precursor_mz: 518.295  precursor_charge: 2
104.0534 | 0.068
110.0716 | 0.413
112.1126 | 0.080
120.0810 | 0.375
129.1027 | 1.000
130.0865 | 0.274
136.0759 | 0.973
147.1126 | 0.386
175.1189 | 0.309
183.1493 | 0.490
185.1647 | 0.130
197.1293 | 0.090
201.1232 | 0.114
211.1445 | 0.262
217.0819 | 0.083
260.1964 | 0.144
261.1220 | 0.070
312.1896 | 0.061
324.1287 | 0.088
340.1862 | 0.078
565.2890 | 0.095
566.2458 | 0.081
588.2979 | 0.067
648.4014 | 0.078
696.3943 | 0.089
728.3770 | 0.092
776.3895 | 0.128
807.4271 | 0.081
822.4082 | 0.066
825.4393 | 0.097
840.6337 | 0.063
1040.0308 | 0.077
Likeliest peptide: (+26.02)-LAELHADLK
Posterior probability: 0.85
Alternative assignments: none
PTMs: an acetaldehyde adduct on the N-terminus
Monoisotopic mass: 1034.5760 Da
Cleavages seen: 4 of 8
Protein's organism: Homo sapiens
Observed mass: 1034.575 Da
Labelled peaks:
104.0534 | 0.068 "n/a"
110.0716 | 0.413 "immonium H"
112.1126 | 0.080 "a1"
120.0810 | 0.375 "n/a"
129.1027 | 1.000 "y1-H2O"
130.0865 | 0.274 "y1-NH3"
136.0759 | 0.973 "n/a"
147.1126 | 0.386 "y1"
175.1189 | 0.309 "n/a"
183.1493 | 0.490 "a2"
185.1647 | 0.130 "n/a"
197.1293 | 0.090 "n/a"
201.1232 | 0.114 "n/a"
211.1445 | 0.262 "b2"
217.0819 | 0.083 "n/a"
260.1964 | 0.144 "y2"
261.1220 | 0.070 "n/a"
312.1896 | 0.061 "a3"
324.1287 | 0.088 "int. HAD"
340.1862 | 0.078 "b3"
565.2890 | 0.095 "n/a"
566.2458 | 0.081 "n/a"
588.2979 | 0.067 "n/a"
648.4014 | 0.078 "n/a"
696.3943 | 0.089 "y6"
728.3770 | 0.092 "n/a"
776.3895 | 0.128 "b7"
807.4271 | 0.081 "y7-H2O"
822.4082 | 0.066 "n/a"
825.4393 | 0.097 "y7"
840.6337 | 0.063 "n/a"
1040.0308 | 0.077 "n/a"

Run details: The biological source of the sample is Homo sapiens. Sample details: run type: fraction series; material: kidney cortex biopsy, pooled; fraction: gel slice 15. The proteins had been digested by trypsin. The data come from Q Exactive HF.